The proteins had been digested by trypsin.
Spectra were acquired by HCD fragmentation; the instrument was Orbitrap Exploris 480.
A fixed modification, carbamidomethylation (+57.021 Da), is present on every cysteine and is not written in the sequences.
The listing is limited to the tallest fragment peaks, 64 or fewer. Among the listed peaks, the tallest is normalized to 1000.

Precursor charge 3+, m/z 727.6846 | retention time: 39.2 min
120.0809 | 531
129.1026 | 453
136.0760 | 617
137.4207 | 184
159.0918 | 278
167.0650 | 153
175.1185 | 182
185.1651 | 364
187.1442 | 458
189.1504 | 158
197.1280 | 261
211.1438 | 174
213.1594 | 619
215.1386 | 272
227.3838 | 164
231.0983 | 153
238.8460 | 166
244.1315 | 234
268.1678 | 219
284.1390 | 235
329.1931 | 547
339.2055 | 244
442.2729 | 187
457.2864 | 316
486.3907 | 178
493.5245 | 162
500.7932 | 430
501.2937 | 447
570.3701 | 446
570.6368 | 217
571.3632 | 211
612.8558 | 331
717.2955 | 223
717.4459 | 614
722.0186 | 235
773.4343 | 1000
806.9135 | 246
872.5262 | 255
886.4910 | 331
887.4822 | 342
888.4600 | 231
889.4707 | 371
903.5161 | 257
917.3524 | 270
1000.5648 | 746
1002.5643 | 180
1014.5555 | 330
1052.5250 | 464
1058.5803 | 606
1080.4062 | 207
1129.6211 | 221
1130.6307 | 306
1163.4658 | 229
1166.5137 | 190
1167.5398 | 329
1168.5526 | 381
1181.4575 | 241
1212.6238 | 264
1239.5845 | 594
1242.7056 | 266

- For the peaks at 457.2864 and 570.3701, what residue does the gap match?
  Gap: 113.0837 | Match: leucine or isoleucine (L/I) | Residue mass: 113.0841

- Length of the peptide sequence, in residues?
  A total of 18 residues.

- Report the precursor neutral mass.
  M = (m/z − 1.00728) × 3 = 2180.032 Da.

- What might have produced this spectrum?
  ESSEHFAEYTPWFIKPGR
Estimated confidence: high

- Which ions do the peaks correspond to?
    1000.5648 y8
  136.0760 immonium Y
  717.4459 y6
  329.1931 y3
  120.0809 immonium F
  501.2937 y8++ M+1
  570.3701 y5
  500.7932 y8++
  886.4910 y7-NH3
  457.2864 y4
  159.0918 immonium W
  917.3524 b8
  903.5161 y7
  1181.4575 b10
  722.0186 precursor-NH3+++
  1163.4658 b10-H2O
  717.2955 b6
  1080.4062 b9
  175.1185 y1

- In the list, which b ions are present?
  b6, b8, b9 and b10.

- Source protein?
  Alpha-galactosidase (melA, P06720, Escherichia coli), residues 264 to 281.

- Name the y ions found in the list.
  y1, y3, y4, y5, y6, y7 and y8.

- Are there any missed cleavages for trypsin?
  None.